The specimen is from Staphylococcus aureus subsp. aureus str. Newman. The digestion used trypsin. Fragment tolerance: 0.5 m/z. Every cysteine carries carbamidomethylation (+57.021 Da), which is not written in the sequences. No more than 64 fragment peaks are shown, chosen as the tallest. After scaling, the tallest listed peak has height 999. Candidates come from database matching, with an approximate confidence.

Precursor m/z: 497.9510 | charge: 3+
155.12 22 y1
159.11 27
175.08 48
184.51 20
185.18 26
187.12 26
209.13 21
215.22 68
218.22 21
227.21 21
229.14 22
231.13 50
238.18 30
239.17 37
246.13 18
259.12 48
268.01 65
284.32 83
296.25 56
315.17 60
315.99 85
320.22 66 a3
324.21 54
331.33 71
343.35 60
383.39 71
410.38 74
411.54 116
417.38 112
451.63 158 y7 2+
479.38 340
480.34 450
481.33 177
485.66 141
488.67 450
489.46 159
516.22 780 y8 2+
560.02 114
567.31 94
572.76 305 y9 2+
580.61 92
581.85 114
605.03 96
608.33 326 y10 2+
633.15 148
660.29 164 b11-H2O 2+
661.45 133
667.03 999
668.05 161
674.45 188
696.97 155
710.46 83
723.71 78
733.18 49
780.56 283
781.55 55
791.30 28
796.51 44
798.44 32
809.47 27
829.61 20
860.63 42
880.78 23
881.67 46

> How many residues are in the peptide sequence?
It contains 12 residues.

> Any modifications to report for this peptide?
Yes - a heavy SILAC label on K11 and a heavy SILAC label on K12.

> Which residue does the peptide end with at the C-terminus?
That is lysine (K).

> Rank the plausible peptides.
EFALEQIELQK[Label:13C(6)15N(2)]K[Label:13C(6)15N(2)] - confident, 99%

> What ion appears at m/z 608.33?
You are looking at y10 2+ at m/z 608.33, which corresponds to the last 10 residues (ALEQIELQKK), charge 2+.